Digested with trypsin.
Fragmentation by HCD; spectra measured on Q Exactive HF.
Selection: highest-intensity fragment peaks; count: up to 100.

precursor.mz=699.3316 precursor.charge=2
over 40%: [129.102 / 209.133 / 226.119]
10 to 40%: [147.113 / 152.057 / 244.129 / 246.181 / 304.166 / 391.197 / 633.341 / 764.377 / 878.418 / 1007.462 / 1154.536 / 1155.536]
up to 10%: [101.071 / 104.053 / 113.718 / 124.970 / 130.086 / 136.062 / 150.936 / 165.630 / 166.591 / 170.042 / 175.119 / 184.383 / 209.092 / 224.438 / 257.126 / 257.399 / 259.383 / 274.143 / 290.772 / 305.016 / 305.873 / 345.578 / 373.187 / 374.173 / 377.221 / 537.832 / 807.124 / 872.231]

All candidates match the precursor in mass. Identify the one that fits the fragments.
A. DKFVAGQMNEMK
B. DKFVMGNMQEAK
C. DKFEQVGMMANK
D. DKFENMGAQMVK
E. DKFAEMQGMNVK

Chosen: D (DKFENMGAQMVK).

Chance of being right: 99%
Peak annotations: imm. Q = 101.07; imm. M = 104.05; y1-H2O = 129.10; y1-NH3 = 130.09; y1 = 147.11; b2-H2O = 226.12; b2 = 244.13; y2 = 246.18; int. GAQ = 257.13; b3-H2O = 373.19; b3-NH3 = 374.17; y3 = 377.22; b3 = 391.20; y6 = 633.34; y7 = 764.38; y8 = 878.42; y9 = 1007.46; y10 = 1154.54; y10 iso1 = 1155.54